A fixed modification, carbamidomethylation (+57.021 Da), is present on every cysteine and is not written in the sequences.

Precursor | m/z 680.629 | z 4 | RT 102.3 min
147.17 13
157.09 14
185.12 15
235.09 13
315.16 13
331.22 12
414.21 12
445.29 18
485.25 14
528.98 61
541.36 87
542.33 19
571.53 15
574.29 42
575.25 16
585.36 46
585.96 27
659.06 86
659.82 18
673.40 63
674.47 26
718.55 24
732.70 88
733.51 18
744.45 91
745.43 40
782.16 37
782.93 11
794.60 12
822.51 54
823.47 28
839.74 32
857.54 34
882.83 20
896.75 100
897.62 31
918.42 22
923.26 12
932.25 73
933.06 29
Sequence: RVLGDPALPHLFFVDGGALAVENALK
Estimated confidence: 0.99
Formula: C126H199N33O34
Calculated monoisotopic mass: 2718.4857 Da
Cleavages seen: 17 of 25
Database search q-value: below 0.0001
Precursor neutral mass: 2718.487 Da
Order not shown by the fragments: R1-L3, G4-D5, P6-L8, P9-H10, A24-L25
Ions assigned:
147.17 → y(1)
185.12 → b(3)²⁺
331.22 → y(3)
445.29 → y(4)
528.98 → b(10)²⁺
541.36 → b(5)
542.33 → b(5) iso1
574.29 → y(5)
575.25 → y(5) iso1
585.36 → b(11)²⁺
659.06 → b(12)²⁺
673.40 → y(6)
674.47 → y(6) iso1
732.70 → b(13)²⁺
744.45 → y(7)
745.43 → y(7) iso1
782.16 → b(14)²⁺
822.51 → b(8)
823.47 → b(8) iso1
839.74 → b(15)²⁺
857.54 → y(8)
896.75 → b(17)²⁺
923.26 → b(18)-H2O²⁺
932.25 → b(18)²⁺

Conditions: Sampled organism(s): Mycolicibacterium smegmatis. The sample: material: whole cells; medium: Middlebrook 7H9; time: mid-exponential phase (OD600 0.8); genotype: nagA deletion mutant. Enzyme used for proteolysis: trypsin. Spectra were acquired on Orbitrap Fusion. Fragment m/z values are accurate only to about 0.5.